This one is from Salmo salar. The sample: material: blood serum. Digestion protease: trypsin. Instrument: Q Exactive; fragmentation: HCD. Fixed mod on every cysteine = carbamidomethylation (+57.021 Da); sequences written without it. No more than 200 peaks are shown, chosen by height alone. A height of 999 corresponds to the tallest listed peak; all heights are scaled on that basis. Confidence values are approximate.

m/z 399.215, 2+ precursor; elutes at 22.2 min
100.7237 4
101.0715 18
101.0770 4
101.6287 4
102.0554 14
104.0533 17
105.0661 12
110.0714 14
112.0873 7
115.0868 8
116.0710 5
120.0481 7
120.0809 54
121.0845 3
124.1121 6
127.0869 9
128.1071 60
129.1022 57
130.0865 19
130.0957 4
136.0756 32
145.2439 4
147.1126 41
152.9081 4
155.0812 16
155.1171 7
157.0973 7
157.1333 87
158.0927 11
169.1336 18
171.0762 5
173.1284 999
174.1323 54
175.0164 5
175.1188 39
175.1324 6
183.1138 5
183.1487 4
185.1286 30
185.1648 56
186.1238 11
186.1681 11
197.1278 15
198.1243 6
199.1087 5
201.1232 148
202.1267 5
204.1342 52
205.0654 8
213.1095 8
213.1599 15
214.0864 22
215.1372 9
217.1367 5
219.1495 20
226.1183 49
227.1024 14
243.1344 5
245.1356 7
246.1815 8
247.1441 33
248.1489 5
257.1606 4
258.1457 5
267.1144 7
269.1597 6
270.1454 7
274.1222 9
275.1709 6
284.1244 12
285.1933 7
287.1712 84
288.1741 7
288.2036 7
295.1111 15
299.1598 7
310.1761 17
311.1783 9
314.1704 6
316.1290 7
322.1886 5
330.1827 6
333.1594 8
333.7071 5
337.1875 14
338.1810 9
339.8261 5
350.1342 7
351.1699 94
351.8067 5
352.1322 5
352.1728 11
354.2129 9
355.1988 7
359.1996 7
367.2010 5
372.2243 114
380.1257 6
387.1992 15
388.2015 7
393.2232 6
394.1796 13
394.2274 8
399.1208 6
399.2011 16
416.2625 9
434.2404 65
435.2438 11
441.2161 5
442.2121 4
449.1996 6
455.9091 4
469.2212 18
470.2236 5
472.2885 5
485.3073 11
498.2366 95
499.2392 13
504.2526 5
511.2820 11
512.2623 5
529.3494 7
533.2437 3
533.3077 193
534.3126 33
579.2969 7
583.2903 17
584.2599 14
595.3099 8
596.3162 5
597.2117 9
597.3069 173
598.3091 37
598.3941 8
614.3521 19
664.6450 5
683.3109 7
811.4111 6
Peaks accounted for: 147.1126 is y1; 204.1342 is y2; 351.1699 is y3; 498.2366 is y4; 597.3069 is y5; 299.1598 is y5 2+; 201.1232 is b2; 129.1022 is y1-H2O; 130.0865 is y1-NH3; 186.1238 is y2-H2O; 287.1712 is y3-CH4SO; 333.1594 is y3-H2O; 434.2404 is y4-CH4SO; 533.3077 is y5-CH4SO; 183.1138 is b2-H2O; 173.1284 is a2; 185.1648 is int. IV-CO; 205.0654 is int. M[+15.9949]G; 213.1599 is int. IV; 219.1495 is int. VF-CO; 247.1441 is int. VF; 267.1144 is int. FM[+15.9949]-CO; 295.1111 is int. FM[+15.9949]; 352.1322 is int. FM[+15.9949]G; 394.1796 is int. VFM[+15.9949]; 104.0533 is imm. M; 120.0809 is imm. F; 121.0845 is imm. F isotope; 174.1323 is a2 isotope; 186.1681 is int. IV-CO isotope; 202.1267 is b2 isotope; 248.1489 is int. VF isotope; 288.1741 is y3-CH4SO isotope; 352.1728 is y3 isotope; 435.2438 is y4-CH4SO isotope; 499.2392 is y4 isotope; 534.3126 is y5-CH4SO isotope; 598.3091 is y5 isotope
ID: SIVFM[+15.9949]GK 0.99
Chemical formula: C36H60N8O10S
Explained intensity: 68%
Cleavages seen: 5 of 6
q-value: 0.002
Neutral mass: 796.415 Da
Order taken from the database: S1-I2